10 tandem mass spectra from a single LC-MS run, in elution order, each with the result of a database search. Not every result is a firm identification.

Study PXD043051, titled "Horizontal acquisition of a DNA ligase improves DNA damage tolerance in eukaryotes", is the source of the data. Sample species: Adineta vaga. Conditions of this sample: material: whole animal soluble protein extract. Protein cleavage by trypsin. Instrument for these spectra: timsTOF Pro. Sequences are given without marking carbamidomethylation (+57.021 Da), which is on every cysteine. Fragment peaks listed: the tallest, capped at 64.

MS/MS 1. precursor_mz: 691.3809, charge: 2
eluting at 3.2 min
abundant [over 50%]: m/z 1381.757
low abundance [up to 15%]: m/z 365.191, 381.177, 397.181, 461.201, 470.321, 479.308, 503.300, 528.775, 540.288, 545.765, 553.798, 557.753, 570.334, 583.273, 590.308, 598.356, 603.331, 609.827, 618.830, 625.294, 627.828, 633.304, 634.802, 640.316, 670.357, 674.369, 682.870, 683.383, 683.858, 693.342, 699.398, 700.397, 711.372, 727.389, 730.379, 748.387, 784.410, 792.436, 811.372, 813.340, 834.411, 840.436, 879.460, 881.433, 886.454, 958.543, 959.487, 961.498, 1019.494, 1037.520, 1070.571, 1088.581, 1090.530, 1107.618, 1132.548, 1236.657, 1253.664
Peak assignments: b5 503.300, b11-NH3++ 545.765, y11++ 553.798, y5 598.356, prec-NH3++ 682.870, a7 699.398, b7 727.389, b8 784.410, y7 792.436, y8 879.460, y11-H2O 1088.581, b11-NH3 1090.530, y12 1253.664, prec 1381.757
Candidate peptides: {"KFGGLSHGPPEKK": "80%", "something unlisted": "20%"}
Measured neutral mass: 1380.747 Da

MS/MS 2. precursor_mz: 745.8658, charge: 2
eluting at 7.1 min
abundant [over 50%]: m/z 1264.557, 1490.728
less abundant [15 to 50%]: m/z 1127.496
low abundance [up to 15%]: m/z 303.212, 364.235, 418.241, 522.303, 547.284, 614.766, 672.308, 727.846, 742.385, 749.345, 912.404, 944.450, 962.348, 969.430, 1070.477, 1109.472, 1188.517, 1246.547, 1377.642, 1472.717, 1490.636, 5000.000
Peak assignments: b3 364.235, b5 522.303, y8 969.430, y9 1070.477, y10 1127.496, y12 1377.642, prec 1490.728
Candidate peptides: {"LHLGTVSYTNDDR": "65%", "LLHGTVSYTNDDR": "20%"}
Measured neutral mass: 1489.717 Da

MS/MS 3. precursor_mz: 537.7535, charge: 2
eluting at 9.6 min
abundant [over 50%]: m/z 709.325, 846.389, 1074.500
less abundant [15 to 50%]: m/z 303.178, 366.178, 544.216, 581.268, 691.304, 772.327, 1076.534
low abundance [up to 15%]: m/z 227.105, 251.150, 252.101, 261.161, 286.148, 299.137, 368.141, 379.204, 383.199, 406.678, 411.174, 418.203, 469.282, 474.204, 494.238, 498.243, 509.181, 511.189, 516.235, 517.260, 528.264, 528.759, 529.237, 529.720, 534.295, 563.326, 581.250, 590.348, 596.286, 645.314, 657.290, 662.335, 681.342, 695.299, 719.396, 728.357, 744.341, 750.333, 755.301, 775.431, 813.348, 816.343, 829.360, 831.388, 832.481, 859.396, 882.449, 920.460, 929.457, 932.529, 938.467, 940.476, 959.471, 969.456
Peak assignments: int LH 251.150, y2-NH3 286.148, y2 303.178, b3 366.178, y3 418.203, b4 529.237, int HYQD 544.216, b5 657.290, y5-H2O 691.304, y5 709.325, b6-NH3 755.301, b6 772.327, y6-NH3 829.360, y6 846.389, y7 959.471, prec 1074.500
Candidate peptides: {"DLHYQDQR": "40%", "DLYHQDQR": "10%", "something unlisted": "50%"}
Measured neutral mass: 1073.492 Da

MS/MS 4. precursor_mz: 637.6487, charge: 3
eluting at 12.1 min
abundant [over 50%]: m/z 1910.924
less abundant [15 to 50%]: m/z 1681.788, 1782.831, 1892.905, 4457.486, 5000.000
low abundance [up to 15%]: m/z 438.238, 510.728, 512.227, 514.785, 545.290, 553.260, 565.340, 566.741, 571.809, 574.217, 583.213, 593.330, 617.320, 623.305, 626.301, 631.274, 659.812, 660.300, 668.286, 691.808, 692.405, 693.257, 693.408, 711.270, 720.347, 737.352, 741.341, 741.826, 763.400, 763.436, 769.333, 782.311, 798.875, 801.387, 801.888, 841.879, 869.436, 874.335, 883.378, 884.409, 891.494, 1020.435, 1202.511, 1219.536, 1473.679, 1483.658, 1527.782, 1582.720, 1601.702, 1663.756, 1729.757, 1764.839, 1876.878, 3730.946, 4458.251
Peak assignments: y3 438.238, y4 553.260, y5 668.286, b13++ 737.352, b14++ 801.387, b14++ isotope 801.888, b13 1473.679, y14-H2O 1663.756, y14 1681.788, b15 1764.839, y15 1782.831, prec 1910.924
Candidate peptides: {"KTLTYVAQHNSDDQYK": "75%", "something unlisted": "25%"}
Measured neutral mass: 1909.924 Da

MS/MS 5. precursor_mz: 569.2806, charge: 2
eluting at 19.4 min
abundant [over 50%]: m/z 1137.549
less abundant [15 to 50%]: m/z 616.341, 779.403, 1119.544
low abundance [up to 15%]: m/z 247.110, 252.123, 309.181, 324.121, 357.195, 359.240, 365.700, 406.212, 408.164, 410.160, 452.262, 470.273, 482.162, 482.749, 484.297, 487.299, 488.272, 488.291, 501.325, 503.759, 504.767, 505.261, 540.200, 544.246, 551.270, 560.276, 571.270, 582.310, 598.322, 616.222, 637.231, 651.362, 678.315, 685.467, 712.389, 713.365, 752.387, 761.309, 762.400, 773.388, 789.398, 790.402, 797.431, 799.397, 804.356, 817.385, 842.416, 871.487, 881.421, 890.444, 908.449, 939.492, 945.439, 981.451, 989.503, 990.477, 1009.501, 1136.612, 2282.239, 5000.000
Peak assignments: y3 359.240, y4-NH3 470.273, y4 487.299, prec-H2O++ 560.276, y5 616.341, b6-H2O 761.309, y6 779.403, y7-H2O 890.444, y7 908.449, b8-H2O 945.439, y8 1009.501, prec 1137.549
Candidate peptides: {"QTEYEQAIR": "99%"}
Share of listed intensity explained: 58%
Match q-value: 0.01
Measured neutral mass: 1136.547 Da

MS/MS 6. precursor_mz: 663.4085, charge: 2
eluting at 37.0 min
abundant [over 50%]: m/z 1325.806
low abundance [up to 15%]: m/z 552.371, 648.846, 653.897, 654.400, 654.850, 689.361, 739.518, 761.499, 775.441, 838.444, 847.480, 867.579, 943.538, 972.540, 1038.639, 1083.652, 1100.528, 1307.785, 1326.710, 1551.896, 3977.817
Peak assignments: prec-H2O++ 654.400, b7 761.499, y6 775.441, y8 943.538, prec 1325.806
Candidate peptides: {"LIRPAPIIYNR": "85%", "something unlisted": "15%"}
Share of listed intensity explained: 73%
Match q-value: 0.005
Measured neutral mass: 1324.802 Da

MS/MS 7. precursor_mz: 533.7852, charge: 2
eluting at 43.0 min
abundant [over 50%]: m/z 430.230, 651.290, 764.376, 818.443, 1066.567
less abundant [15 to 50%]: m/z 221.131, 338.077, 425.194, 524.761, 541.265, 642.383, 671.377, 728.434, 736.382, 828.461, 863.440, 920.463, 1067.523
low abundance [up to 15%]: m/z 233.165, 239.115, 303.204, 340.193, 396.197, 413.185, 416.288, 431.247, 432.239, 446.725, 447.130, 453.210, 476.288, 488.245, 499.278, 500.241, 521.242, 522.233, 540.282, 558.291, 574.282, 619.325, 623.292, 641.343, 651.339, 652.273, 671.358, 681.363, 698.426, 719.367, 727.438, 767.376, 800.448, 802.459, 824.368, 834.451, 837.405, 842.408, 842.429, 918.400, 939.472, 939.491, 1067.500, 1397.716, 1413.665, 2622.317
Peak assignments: a2 221.131, b3 396.197, y4 430.230, y5-H2O 540.282, y5-NH3 541.265, y5 558.291, b5-H2O 619.325, y6 671.377, y7-H2O 800.448, y7 818.443, b8 920.463, prec 1066.567
Candidate peptides: {"TFFLQPGEK": "95%"}
Share of listed intensity explained: 33%
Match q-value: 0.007
Measured neutral mass: 1065.556 Da

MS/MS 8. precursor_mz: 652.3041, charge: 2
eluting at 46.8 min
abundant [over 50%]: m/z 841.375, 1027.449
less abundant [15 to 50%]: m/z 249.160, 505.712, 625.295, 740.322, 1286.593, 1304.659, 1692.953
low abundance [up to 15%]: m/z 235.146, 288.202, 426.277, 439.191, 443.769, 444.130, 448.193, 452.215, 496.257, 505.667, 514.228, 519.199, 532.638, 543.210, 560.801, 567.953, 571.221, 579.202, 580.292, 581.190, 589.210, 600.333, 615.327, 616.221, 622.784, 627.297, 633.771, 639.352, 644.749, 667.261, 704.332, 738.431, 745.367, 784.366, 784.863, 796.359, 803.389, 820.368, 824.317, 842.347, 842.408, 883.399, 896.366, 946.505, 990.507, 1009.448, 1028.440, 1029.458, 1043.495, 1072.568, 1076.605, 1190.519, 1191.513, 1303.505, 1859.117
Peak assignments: a2 249.160, y4 496.257, y8-NH3++ 505.712, y8++ 514.228, y5 625.295, y6 740.322, y7 841.375, y8-H2O 1009.448, y8 1027.449, y9 1190.519
Candidate peptides: {"LYWTDETYGR": "98%"}
Share of listed intensity explained: 42%
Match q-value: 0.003
Measured neutral mass: 1302.594 Da

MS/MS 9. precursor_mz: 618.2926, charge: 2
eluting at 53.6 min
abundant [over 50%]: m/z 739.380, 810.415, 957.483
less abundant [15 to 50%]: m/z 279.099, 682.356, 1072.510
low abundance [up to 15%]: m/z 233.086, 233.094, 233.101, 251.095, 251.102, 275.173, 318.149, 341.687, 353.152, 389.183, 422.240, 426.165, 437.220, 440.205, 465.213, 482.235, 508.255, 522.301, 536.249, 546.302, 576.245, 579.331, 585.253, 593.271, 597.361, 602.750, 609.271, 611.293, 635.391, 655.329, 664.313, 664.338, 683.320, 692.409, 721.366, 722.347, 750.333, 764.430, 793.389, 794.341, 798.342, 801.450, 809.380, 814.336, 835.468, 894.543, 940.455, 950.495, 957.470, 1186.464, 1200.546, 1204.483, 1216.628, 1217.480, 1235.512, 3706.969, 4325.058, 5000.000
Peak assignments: -
Candidate peptides: unknown
Measured neutral mass: 1234.571 Da

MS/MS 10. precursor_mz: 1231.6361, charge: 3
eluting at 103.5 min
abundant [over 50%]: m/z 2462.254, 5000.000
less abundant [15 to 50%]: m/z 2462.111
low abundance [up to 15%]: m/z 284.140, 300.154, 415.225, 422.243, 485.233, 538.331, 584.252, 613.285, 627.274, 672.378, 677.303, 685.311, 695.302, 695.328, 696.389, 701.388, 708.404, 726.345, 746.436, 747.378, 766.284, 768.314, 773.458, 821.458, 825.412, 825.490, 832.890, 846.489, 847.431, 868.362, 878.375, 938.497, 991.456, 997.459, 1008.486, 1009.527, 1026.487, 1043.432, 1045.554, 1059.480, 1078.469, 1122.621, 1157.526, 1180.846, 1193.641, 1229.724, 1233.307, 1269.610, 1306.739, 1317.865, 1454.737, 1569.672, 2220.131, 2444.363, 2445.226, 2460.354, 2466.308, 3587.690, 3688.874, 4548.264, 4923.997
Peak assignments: y3 284.140, y6 627.274, y7 726.345, y8 825.412, y9 938.497, y10 1009.527, y11 1122.621, y12 1193.641, y13 1306.739
Candidate peptides: {"FFAM[Oxidation]GDKYGVKIEQGQDVPFILALAIVVDEVAHG": "90%"}
Share of listed intensity explained: 11%
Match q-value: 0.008
Measured neutral mass: 3691.886 Da